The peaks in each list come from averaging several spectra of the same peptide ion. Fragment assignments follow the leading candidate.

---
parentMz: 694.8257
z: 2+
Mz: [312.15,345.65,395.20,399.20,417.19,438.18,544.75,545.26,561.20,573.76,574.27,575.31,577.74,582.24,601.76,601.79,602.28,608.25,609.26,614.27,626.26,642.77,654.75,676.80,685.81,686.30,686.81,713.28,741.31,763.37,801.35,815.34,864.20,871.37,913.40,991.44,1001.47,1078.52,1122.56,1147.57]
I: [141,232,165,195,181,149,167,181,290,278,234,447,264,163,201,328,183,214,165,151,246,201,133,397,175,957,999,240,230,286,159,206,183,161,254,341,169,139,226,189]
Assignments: 575.31 y5, 763.37 y7, 1001.47 y9, 544.75 y10 2+, 601.79 y12 2+, 626.26 b6, 713.28 b7, 913.40 b9, 608.25 b6-H2O, 685.81 p-H2O 2+, 686.30 p-NH3 2+, 417.19 int. STVE, 545.26 y10 2+ M+1, 609.26 b6-H2O M+1, 686.81 p-NH3 2+ M+1
Candidate peptides:
  WGGSTHSTVEEAK (0.99)
Molecular formula: C59H89N17O22 | Share of listed intensity explained: 49% | Backbone bonds with an ion: 7 of 12

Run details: Source species: Zea mays. The method of fragmentation was CID.